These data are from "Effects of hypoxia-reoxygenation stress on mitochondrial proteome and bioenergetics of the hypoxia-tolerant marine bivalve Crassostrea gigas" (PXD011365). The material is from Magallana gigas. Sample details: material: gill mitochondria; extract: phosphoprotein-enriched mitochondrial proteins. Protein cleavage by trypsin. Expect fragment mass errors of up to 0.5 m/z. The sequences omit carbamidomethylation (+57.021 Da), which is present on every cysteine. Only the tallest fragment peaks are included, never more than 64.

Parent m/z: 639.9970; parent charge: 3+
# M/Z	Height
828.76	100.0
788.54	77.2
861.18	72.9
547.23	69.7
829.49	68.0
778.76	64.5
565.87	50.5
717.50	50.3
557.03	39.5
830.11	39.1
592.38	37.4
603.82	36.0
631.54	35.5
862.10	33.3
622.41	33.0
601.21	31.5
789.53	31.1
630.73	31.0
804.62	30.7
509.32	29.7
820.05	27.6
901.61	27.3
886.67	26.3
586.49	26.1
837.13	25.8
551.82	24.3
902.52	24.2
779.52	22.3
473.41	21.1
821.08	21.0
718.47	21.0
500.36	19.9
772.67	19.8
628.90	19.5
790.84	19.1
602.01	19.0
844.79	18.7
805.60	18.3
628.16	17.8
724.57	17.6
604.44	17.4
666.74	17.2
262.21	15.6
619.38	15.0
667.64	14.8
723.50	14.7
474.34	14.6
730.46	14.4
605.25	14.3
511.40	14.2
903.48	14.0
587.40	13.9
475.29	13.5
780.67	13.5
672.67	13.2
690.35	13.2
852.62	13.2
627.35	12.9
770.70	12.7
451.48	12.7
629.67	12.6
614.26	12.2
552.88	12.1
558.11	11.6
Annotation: 262.21 -> b2; 451.48 -> y8^2+; 473.41 -> y4; 509.32 -> b9^2+; 565.87 -> b10^2+; 586.49 -> y5; 601.21 -> b11^2+; 672.67 -> y12^2+; 690.35 -> b6; 717.50 -> y6; 718.47 -> y6 isotope; 723.50 -> b13^2+; 778.76 -> y14^2+; 788.54 -> y7; 789.53 -> y7 isotope; 837.13 -> b15^2+; 886.67 -> b16^2+; 901.61 -> y8
Proposed peptide: TCTPDDKQALAMLNIVK
Estimated confidence: almost certain, 99%
Modified residues: only the fixed ones
Chemical formula: C81H140N22O27S2
Calculated mass: 1916.9700 Da
Error: -0.4 ppm
Explained intensity: 32%
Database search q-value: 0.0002
Observed mass: 1916.969 Da
Residues the ladder does not order: T1-C2, P4-D5, K7-A9, N14-I15